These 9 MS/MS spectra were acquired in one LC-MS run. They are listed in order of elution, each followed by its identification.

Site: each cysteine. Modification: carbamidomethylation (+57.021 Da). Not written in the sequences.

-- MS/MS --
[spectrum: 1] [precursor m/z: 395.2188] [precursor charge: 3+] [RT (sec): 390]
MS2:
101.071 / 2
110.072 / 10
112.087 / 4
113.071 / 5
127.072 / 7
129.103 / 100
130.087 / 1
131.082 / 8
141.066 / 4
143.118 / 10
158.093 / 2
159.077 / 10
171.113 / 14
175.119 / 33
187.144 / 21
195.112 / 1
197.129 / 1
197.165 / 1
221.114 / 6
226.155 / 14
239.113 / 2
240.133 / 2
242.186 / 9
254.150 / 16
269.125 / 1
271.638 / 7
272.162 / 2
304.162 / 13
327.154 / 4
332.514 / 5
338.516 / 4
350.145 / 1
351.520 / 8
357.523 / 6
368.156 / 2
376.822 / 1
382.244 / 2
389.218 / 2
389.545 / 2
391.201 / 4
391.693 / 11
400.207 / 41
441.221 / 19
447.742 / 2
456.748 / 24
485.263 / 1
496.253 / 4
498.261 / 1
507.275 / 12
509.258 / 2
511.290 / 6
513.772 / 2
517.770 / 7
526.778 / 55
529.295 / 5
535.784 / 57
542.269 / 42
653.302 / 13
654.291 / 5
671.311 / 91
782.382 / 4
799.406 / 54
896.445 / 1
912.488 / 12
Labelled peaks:
110.072  imm H
112.087  imm R-NH3
131.082  int. GT-CO
141.066  int. GT-H2O
143.118  a_2
158.093  y_1-NH3
159.077  int. GT
171.113  b_2
175.119  y_1
221.114  y_3++
239.113  int. TH
242.186  int. LK
254.150  b_3-H2O
271.638  y_4++
272.162  b_3
304.162  y_2
327.154  y_5-H2O++
338.516  y_8+++
350.145  int. ETH-H2O
357.523  y_9+++
368.156  int. ETH
389.218  prec-H2O+++
389.545  prec-NH3+++
391.201  y_6-H2O++
391.693  y_6-NH3++
400.207  y_6++
441.221  y_3
447.742  y_7-H2O++
456.748  y_7++
496.253  int. KETH
507.275  y_8++
526.778  y_9-H2O++
535.784  y_9++
542.269  y_4
653.302  y_5-H2O
654.291  y_5-NH3
671.311  y_5
782.382  y_6-NH3
799.406  y_6
912.488  y_7
Peptide call: IGTLKETHER (prob. 0.99)
PTMs: none
Mass error: -0.9 ppm
Intensity explained: 76%
Bonds covered: 9 of 9
Neutral mass: 1182.635 Da

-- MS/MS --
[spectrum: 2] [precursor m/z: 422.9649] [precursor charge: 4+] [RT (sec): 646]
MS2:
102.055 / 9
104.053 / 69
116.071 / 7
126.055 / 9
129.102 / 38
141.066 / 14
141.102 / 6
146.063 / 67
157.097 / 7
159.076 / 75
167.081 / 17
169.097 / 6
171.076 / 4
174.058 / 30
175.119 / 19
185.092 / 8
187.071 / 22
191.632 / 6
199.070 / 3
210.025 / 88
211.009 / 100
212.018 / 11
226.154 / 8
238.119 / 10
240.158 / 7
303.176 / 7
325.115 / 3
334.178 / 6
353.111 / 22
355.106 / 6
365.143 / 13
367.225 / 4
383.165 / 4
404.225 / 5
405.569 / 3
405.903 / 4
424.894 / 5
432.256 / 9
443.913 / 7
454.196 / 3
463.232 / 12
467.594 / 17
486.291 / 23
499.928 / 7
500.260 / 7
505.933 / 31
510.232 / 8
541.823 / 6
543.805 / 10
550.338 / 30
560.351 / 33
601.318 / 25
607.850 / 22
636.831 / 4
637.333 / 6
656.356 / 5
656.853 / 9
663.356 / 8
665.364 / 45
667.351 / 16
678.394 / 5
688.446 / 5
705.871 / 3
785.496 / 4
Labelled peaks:
104.053  imm M
129.102  y_1-H2O
146.063  a_1
174.058  b_1
367.225  y_10+++
405.569  y_11+++
405.903  y_11+++ M+1
443.913  y_12+++
467.594  y_13+++
505.933  y_14+++
541.823  y_10-NH3++
550.338  y_10++
560.351  y_5
607.850  y_11++
656.356  y_12-H2O++
656.853  y_12-NH3++
665.364  y_12++
688.446  y_6
785.496  y_7
Peptide call: (+42.01)-MDADDSRAPKGSLRK (prob. 0.99)
PTMs: acetylation on the N-terminus
Mass error: -0.4 ppm
Intensity explained: 40%
Bonds covered: 8 of 14
Neutral mass: 1687.830 Da

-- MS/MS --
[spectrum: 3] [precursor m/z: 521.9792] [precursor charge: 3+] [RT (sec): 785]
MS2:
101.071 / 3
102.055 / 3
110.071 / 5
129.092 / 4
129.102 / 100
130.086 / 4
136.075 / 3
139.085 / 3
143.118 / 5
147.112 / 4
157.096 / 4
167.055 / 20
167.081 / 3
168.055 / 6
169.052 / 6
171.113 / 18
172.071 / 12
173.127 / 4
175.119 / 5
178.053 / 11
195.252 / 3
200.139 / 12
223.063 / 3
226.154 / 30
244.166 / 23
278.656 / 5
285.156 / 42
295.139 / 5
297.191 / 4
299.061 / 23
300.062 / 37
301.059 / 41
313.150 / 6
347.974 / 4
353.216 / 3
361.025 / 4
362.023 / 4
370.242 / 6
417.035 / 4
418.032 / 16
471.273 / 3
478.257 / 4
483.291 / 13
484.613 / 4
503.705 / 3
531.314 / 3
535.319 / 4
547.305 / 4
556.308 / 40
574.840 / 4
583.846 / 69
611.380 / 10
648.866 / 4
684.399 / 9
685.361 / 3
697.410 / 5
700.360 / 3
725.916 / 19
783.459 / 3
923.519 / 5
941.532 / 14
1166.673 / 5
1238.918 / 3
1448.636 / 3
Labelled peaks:
101.071  imm Q
129.102  y_1-H2O
130.086  y_1-NH3
143.118  a_2
147.112  y_1
171.113  b_2
226.154  y_2-H2O
244.166  y_2
278.656  y_5++
285.156  b_3
295.139  int. PSQ-H2O
297.191  int. PKA
313.150  int. PSQ
471.273  y_9++
478.257  b_5-NH3
483.291  int. PKASV
535.319  y_10++
556.308  y_5
574.840  y_11-H2O++
583.846  y_11++
611.380  int. PKASVK
684.399  y_6
697.410  y_13++
725.916  y_14++
783.459  y_7
923.519  y_9-H2O
941.532  y_9
1166.673  y_11
Peptide call: LGNIPKASVKPSQPK (prob. 0.99)
PTMs: none
Mass error: +0.9 ppm
Intensity explained: 62%
Bonds covered: 11 of 14
Neutral mass: 1562.916 Da

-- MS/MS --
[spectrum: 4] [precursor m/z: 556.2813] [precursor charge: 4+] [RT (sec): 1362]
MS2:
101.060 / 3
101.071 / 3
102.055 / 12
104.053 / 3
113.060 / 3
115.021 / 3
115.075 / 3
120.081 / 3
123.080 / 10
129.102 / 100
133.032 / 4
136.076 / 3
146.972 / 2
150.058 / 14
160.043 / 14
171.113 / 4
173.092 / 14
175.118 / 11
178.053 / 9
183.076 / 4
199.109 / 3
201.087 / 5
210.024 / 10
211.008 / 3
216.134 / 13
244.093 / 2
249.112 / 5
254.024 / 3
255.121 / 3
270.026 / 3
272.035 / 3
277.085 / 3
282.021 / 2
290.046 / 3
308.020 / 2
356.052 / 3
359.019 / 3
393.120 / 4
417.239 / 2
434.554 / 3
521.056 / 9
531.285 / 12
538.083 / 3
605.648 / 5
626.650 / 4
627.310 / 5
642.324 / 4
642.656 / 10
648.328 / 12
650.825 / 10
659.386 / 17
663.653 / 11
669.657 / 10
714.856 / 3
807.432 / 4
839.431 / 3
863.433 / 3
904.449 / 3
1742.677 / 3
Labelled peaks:
101.071  imm Q
102.055  imm E
104.053  imm M
173.092  b_3++
175.118  y_1
199.109  b_2-NH3
216.134  b_2
417.239  y_3
531.285  y_4
626.650  y_15+++
659.386  y_5
669.657  y_16+++
807.432  y_13-CH4SO++
839.431  y_13++
Peptide call: SKEAENSRLCM(+15.99)QIKNLER (prob. 0.90)
PTMs: oxidation on M11
Mass error: +0.8 ppm
Intensity explained: 26%
Bonds covered: 7 of 17
Neutral mass: 2221.096 Da

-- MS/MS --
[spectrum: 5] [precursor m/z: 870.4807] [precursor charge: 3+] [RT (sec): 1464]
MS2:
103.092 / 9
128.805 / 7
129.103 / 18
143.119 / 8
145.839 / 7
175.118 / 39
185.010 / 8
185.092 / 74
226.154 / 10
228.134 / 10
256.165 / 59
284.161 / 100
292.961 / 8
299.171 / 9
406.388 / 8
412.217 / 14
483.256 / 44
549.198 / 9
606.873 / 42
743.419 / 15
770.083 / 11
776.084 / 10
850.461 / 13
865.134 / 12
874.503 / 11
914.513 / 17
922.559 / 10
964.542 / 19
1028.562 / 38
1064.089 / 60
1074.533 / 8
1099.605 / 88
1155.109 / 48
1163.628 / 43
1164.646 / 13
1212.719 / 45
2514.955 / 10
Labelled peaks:
175.118  y_1
185.092  b_2
226.154  int. PK
228.134  int. VQ
256.165  a_3
284.161  b_3
299.171  int. AVQ
412.217  b_4
483.256  b_5
606.873  y_10++
743.419  y_13++
850.461  y_15++
874.503  y_7
914.513  y_16++
1028.562  y_18++
1064.089  y_19++
1099.605  y_20++
1155.109  y_21-NH3++
1163.628  y_21++
1212.719  y_10
Peptide call: (+42.01)-AAVQAAEVKVDGSEPKLSKNELKR (prob. 0.90)
PTMs: acetylation on the N-terminus
Mass error: +0.7 ppm
Intensity explained: 82%
Bonds covered: 11 of 23
Neutral mass: 2608.420 Da

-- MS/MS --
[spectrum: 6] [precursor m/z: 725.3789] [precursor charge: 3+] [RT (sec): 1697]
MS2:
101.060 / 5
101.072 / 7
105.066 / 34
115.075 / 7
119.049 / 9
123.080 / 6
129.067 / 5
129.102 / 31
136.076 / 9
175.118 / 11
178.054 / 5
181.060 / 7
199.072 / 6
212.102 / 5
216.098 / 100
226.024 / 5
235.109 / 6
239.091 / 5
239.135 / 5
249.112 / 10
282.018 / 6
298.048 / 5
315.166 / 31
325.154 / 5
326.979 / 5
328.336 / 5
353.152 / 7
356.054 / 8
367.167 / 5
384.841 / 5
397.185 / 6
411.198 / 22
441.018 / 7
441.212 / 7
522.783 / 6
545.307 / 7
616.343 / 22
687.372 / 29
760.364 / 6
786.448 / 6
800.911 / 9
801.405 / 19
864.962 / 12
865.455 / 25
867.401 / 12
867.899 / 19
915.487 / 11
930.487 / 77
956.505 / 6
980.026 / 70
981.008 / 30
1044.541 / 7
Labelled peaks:
101.072  imm Q
175.118  y_1
199.072  b_2-NH3
216.098  b_2
315.166  b_3
545.307  y_4
616.343  y_5
687.372  y_6
786.448  y_7
800.911  y_14++
864.962  y_15++
915.487  y_8
930.487  y_16++
980.026  y_17++
Peptide call: SQVMKTRLEADEVAAQLER (prob. 0.99)
PTMs: none
Mass error: -0.6 ppm
Intensity explained: 51%
Bonds covered: 10 of 18
Neutral mass: 2173.115 Da

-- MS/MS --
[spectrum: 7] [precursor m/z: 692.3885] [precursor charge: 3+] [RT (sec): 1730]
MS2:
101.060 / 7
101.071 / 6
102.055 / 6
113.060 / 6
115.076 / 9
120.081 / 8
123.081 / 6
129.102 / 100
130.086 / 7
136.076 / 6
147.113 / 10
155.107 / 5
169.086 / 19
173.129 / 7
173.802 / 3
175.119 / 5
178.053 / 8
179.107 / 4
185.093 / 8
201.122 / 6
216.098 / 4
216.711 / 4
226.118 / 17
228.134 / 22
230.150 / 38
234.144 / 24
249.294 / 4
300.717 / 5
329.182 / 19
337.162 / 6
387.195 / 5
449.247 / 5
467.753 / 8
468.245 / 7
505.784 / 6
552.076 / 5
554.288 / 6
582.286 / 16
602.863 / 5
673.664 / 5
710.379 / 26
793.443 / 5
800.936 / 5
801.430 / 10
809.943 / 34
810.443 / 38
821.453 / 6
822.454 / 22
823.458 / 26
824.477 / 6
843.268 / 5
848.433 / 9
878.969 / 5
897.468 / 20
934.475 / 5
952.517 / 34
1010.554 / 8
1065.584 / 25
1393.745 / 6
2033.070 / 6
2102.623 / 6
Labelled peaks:
101.071  a_2
102.055  imm E
120.081  imm F
129.102  y_1-H2O
130.086  y_1-NH3
147.113  y_1
173.129  int. VT-CO
201.122  int. VT
216.098  int. TN
226.118  int. PQ
228.134  b_3
230.150  int. TK
234.144  y_2
329.182  b_4
449.247  b_9++
467.753  y_8-H2O++
468.245  y_4
505.784  b_10++
554.288  int. PQTNL
582.286  y_5
710.379  y_6
800.936  y_14-H2O++
801.430  y_14-NH3++
809.943  y_14++
810.443  y_14++ M+1
823.458  y_7
897.468  b_9
952.517  y_8
1010.554  b_10
1065.584  y_9
1393.745  y_12
Peptide call: AGVTKPQTNLLELKNSFSK (prob. 0.99)
PTMs: none
Mass error: +0.7 ppm
Intensity explained: 74%
Bonds covered: 13 of 18
Neutral mass: 2074.144 Da

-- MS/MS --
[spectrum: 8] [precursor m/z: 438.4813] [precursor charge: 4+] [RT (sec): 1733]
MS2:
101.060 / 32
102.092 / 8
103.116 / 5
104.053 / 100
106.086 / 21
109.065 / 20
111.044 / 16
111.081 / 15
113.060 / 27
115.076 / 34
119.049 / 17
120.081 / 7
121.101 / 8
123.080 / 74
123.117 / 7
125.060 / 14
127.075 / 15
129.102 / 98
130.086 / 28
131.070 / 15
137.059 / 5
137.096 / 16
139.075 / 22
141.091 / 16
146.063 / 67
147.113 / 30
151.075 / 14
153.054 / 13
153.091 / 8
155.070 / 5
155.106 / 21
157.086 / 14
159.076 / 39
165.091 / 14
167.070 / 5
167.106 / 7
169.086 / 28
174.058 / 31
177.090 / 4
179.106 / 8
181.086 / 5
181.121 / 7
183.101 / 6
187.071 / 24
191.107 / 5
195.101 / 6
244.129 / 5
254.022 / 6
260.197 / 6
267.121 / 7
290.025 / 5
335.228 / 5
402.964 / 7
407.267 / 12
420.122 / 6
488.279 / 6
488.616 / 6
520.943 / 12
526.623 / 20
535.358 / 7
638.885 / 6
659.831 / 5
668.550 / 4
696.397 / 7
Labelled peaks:
104.053  imm M
120.081  imm F
129.102  y_1-H2O
130.086  y_1-NH3
146.063  a_1
147.113  y_1
174.058  b_1
260.197  y_2
407.267  y_3
488.279  y_12+++
488.616  y_12+++ M+1
526.623  y_13+++
535.358  y_4
638.885  y_10++
696.397  y_11++
Peptide call: (+42.01)-MDADKEKDLQKFLK (prob. 0.99)
PTMs: acetylation on the N-terminus
Mass error: -0.6 ppm
Intensity explained: 39%
Bonds covered: 8 of 13
Neutral mass: 1749.896 Da

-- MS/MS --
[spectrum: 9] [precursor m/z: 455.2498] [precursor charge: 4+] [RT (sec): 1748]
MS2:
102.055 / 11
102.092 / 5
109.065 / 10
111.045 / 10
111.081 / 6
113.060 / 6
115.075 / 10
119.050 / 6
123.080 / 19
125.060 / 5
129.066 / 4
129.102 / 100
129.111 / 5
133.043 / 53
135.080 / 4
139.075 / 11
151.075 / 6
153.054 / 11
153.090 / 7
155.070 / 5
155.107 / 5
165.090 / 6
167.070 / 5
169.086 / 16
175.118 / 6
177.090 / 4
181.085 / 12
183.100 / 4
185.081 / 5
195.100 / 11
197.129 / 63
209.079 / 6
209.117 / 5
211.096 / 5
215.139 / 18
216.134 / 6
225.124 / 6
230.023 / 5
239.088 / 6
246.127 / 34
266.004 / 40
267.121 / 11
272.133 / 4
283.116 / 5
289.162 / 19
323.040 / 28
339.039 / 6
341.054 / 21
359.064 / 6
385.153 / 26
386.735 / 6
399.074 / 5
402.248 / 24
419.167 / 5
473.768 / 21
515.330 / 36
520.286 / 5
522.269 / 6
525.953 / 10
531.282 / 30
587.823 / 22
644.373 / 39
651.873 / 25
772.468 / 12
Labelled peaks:
102.055  a_1
133.043  imm C(cam)
175.118  y_1
215.139  a_2
225.124  b_2-H2O
272.133  y_2-NH3
289.162  y_2
385.153  b_3-H2O
386.735  y_6++
402.248  y_3
473.768  y_8++
515.330  y_4
522.269  y_9-H2O++
525.953  y_13+++
531.282  y_9++
587.823  y_10++
644.373  y_5
651.873  y_11++
772.468  y_6
Peptide call: ELCIKLDSSKELLNR (prob. 0.99)
PTMs: only the fixed ones
Mass error: -0.9 ppm
Intensity explained: 40%
Bonds covered: 11 of 14
Neutral mass: 1816.970 Da

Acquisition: Sample organism: Homo sapiens. Sample details: material: ejaculated spermatozoa. Digest: trypsin. The experiment used HCD for fragmentation.